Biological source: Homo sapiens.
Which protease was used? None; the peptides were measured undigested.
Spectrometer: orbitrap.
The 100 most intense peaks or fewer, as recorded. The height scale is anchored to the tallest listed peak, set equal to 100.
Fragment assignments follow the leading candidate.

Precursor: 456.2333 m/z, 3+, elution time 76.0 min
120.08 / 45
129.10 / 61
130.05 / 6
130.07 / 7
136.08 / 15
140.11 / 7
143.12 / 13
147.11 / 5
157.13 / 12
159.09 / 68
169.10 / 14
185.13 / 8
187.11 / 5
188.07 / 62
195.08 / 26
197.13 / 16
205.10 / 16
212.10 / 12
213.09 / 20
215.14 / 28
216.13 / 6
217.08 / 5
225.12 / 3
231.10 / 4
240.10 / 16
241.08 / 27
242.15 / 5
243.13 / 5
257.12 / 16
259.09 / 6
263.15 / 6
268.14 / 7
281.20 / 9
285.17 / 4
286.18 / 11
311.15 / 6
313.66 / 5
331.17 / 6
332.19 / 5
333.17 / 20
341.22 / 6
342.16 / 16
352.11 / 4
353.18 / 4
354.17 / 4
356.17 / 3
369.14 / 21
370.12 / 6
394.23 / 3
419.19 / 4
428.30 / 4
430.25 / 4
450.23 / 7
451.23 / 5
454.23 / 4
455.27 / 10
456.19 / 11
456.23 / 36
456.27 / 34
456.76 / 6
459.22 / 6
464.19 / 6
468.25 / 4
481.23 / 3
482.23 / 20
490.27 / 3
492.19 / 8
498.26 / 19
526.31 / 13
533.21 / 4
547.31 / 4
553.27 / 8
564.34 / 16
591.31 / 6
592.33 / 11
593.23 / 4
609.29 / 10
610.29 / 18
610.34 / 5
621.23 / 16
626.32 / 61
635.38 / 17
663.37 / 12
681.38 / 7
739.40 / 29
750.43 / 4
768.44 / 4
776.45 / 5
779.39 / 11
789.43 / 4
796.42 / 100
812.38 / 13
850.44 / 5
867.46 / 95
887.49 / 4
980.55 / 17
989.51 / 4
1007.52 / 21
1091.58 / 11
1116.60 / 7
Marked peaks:
205.10  y(1) +W
342.16  y(2) +H
498.26  y(3) +R
626.32  y(4) +Q
313.66  y(4)^2
739.40  y(5) +L
796.42  y(6) +G
867.46  y(7) +A
980.55  y(8) +L
481.23  y(3)-NH3
609.29  y(4)-NH3
779.39  y(6)-NH3
850.44  y(7)-NH3
1091.58  y(9)-H2O
240.10  b(2)-H2O
241.08  b(2)-NH3
369.14  b(3)-H2O
370.12  b(3)-NH3
482.23  b(4)-H2O
553.27  b(5)-H2O
610.29  b(6)-H2O
1007.52  b(9)-H2O
450.23  p-H2O^3
157.13  internal-LA-CO
185.13  internal-LA
215.14  internal-EL-CO
225.12  internal-EL-H2O
231.10  internal-EE-CO
242.15  internal-LQ
243.13  internal-EL
259.09  internal-EE
285.17  internal-QR
455.27  internal-GLQR
159.09  imm. W
Shortlist:
  QEELAGLQRHW | confident, 99%
Theoretical neutral mass: 1365.6789 Da; Precursor mass error: -0.6 ppm; Share of listed intensity explained: 49%; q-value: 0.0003; Taxon: Homo sapiens; Residues the ladder does not order: Q1-E3